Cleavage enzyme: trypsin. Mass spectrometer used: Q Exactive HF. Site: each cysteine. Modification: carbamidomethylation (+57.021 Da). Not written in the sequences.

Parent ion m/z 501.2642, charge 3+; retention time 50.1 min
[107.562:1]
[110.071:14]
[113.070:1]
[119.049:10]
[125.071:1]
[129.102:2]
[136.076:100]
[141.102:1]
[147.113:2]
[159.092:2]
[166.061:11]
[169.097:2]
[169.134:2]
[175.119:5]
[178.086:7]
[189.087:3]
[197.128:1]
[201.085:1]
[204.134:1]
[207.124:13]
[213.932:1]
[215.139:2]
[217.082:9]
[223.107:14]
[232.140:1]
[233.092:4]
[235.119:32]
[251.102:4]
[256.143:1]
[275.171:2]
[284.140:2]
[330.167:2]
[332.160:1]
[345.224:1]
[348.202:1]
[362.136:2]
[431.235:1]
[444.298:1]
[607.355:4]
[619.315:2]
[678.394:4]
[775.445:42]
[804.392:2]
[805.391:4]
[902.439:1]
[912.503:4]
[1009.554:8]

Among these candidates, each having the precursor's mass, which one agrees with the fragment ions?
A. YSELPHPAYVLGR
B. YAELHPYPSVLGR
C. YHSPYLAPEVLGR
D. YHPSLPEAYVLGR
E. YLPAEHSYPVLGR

A fits best.

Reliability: high
Fragment ions: y1 at 175.12, y2 at 232.14, y3 at 345.22, y5 at 607.36, y6 at 678.39, y7 at 775.45, y8 at 912.50, y9 at 1009.55, b2 at 251.10, b2-H2O at 233.09, b3-H2O at 362.14, a2 at 223.11, PA-CO internal at 141.10, PA internal at 169.10, SE-CO internal at 189.09, PH-CO internal at 207.12, SE internal at 217.08, PH internal at 235.12, SEL internal at 330.17, PAY internal at 332.16, LPH internal at 348.20, immonium H at 110.07, immonium Y at 136.08